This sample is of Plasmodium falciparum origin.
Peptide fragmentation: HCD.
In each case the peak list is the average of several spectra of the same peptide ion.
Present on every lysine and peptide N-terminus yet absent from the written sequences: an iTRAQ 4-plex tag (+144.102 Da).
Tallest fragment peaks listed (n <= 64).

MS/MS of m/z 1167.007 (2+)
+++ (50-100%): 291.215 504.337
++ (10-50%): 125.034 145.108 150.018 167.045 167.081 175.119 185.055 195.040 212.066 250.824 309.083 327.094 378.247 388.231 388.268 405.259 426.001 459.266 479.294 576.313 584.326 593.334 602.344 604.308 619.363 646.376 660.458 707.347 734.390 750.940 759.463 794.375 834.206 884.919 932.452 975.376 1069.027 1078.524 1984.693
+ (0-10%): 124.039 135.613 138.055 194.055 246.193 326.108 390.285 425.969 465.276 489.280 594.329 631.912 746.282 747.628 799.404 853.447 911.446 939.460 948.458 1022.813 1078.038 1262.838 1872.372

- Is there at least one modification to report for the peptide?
  Yes. What should be reported: phosphorylation on S6 and phosphorylation on S10.

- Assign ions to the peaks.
  - y1 +K, 291.215
- y3 +GR, 504.337
- y4 +D, 619.363
- y5 +D, 734.390
- b3 +DKN, 646.376
- b4 +L, 759.463
- y7-H3PO4, 932.452
- intact tag, 145.108

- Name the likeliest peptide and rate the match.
  DKNLFS[Phospho]DDES[Phospho]DDGRK [99%]